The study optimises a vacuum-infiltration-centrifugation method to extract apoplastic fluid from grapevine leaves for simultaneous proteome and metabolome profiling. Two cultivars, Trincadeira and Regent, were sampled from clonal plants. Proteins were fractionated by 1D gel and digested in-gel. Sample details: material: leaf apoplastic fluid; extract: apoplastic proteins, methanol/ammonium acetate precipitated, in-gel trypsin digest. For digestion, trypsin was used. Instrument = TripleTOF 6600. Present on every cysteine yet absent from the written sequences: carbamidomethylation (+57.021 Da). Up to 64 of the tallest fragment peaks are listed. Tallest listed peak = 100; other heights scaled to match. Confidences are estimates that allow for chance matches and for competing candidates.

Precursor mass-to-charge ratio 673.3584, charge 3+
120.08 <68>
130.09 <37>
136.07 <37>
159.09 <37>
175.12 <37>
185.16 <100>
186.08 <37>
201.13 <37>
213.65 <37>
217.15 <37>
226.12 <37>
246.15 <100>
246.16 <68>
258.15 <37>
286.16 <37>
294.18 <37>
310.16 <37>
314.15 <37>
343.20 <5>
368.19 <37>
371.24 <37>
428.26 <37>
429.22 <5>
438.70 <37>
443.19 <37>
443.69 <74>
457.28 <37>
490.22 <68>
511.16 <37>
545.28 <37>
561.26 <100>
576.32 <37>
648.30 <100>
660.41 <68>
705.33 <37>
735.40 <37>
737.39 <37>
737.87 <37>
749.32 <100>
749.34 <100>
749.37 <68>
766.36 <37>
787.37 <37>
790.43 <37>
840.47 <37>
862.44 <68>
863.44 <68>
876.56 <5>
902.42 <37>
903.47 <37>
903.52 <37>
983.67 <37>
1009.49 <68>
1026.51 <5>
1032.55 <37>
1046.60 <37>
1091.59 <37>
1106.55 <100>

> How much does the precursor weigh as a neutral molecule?
With 1.00728 as the proton mass, (m/z − 1.00728) × 3 = 2017.053 Da.

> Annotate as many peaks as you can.
m/z 120.08: imm. F
m/z 175.12: y(1)+
m/z 185.16: a(2)+
m/z 186.08: int. GGA
m/z 246.16: y(2)+
m/z 258.15: int. SLG
m/z 490.22: y(4)+
m/z 545.28: y(10)-NH3++
m/z 561.26: y(5)+
m/z 648.30: y(6)+
m/z 737.87: y(16)-H2O++
m/z 749.34: y(7)+
m/z 862.44: y(8)+
m/z 863.44: y(8)+ isotope
m/z 903.47: y(19)++
m/z 1009.49: y(9)+
m/z 1106.55: y(10)+

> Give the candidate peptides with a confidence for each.
VLLSLGGAGGSPFLTSAEDAR (secure, 99%)

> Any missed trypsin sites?
No.

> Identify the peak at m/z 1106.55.
m/z: 1106.55 | Ion: y(10)+ | Description: the last 10 residues (PFLTSAEDAR), charge 1+